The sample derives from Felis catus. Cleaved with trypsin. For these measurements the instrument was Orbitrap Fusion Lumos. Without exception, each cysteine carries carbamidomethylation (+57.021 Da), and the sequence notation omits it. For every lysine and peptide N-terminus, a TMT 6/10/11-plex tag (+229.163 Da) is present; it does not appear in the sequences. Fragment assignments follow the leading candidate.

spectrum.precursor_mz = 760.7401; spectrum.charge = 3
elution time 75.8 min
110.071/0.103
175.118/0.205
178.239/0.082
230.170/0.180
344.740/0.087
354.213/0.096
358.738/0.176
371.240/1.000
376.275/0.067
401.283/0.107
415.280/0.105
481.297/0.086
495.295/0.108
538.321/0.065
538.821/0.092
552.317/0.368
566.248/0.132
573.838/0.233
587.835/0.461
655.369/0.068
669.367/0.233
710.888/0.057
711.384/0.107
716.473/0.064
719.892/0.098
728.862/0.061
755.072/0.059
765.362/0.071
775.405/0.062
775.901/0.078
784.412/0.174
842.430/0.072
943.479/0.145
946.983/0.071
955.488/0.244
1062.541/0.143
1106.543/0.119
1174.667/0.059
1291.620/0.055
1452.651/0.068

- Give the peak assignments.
  y1 +R = 175.12 | y3 +PV = 371.24 | y7 = 842.43 | y8 +T = 943.48 | y9 +Y = 1106.54 | y11 +NA = 1291.62 | b2 +KE = 716.47 | b2^2+ = 358.74 | b3^2+ +I = 415.28 | b4^2+ +C = 495.30 | b5^2+ +N = 552.32 | b6 +A = 1174.67 | b6^2+ = 587.84 | b7^2+ +Y = 669.37 | b8^2+ +T = 719.89 | b9^2+ +E = 784.41 | b12^2+ +LND = 955.49 | y3-17 = 354.21 | b8-18^2+ = 710.89 | b8-17^2+ = 711.38 | b9-18^2+ = 775.41 | b9-17^2+ = 775.90 | b12-17^2+ = 946.98 | tag ion = 230.17

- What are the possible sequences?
  KEICNAYTELNDPVR
Reliability: 0.99

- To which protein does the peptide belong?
  Lysine--tRNA ligase (KARS1, A0ABI7W7T6), residues 521 to 535.